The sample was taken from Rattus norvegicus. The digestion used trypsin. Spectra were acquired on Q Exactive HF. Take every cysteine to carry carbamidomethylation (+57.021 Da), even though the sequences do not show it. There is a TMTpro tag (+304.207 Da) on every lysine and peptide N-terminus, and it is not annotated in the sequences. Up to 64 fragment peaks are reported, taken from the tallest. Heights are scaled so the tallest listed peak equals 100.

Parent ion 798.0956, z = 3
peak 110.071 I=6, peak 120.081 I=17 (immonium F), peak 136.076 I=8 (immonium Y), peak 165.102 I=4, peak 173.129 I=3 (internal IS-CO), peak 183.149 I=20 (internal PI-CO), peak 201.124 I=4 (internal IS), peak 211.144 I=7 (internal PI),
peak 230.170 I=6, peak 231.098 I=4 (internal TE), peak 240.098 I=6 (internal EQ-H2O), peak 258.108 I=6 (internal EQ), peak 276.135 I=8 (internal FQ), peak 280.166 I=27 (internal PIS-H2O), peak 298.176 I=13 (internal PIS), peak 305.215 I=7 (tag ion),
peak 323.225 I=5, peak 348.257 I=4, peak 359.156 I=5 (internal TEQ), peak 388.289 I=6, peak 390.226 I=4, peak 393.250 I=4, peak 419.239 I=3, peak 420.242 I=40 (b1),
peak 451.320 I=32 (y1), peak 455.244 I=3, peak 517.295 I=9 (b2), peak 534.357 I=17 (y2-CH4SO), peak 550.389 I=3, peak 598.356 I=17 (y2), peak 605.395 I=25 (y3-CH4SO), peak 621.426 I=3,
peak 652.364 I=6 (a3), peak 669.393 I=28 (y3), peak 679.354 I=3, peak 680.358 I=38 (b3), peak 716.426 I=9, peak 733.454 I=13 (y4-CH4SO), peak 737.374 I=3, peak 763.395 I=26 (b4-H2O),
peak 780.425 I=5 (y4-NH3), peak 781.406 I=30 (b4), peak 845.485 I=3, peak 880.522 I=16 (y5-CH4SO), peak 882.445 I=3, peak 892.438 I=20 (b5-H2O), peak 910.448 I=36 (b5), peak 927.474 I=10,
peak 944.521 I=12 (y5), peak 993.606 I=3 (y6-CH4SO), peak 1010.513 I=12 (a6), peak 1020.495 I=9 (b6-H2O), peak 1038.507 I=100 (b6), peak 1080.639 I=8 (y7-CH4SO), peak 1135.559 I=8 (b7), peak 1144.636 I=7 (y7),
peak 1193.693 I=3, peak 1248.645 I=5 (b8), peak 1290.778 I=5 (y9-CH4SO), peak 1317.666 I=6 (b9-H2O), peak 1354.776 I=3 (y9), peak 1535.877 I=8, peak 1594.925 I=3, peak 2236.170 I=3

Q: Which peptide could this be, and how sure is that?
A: {"DPYTEQPISLFQAM[+15.9949]K": "near certain"}